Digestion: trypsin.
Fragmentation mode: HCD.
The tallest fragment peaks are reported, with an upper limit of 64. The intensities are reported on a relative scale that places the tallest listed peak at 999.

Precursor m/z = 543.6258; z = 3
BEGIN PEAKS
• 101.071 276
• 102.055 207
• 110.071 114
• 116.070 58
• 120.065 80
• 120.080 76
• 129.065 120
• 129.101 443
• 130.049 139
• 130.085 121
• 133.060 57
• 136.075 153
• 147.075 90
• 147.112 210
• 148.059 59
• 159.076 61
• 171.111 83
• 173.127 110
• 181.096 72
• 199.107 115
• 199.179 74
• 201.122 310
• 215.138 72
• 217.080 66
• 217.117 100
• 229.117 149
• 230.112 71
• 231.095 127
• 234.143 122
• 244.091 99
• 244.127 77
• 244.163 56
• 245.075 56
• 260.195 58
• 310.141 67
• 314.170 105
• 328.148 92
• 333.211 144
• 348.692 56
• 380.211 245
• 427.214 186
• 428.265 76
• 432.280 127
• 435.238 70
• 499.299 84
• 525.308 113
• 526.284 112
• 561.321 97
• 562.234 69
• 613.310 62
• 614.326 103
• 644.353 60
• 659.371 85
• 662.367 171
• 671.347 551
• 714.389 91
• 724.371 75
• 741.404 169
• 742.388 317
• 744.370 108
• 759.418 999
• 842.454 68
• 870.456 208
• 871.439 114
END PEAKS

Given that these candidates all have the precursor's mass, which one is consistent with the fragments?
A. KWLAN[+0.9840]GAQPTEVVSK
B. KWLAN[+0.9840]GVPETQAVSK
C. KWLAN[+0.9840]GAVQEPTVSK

A, namely KWLAN[+0.9840]GAQPTEVVSK. The matched b and y ions number 13 for A, 8 for B and 8 for C.

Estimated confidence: 99%
Peak identities: imm(Q) (101.071); imm(E) (102.055); int(GA) (129.065); y1-H2O (129.101); y1-NH3 (130.085); y1 (147.112); int(PT-CO) (171.111); int(PT-H2O) (181.096); int(PT) (199.107); int(EV-CO) (201.122); y2-NH3 (217.117); int(EV) (229.117); int(TE) (231.095); y2 (234.143); int(AN[+0.9840]G) (244.091); int(PTE-H2O) (310.141); int(PTE) (328.148); y3 (333.211); y7^2+ (380.211); b8-NH3^2+ (427.214); b3 (428.265); y4 (432.280); y8-H2O^2+ (435.238); b4 (499.299); int(PTEVV) (526.284); y5 (561.321); b5 (614.326); y6-H2O (644.353); y6 (662.367); b6 (671.347); a7 (714.389); b7-H2O (724.371); y7-H2O (741.404); b7 (742.388); y7 (759.418)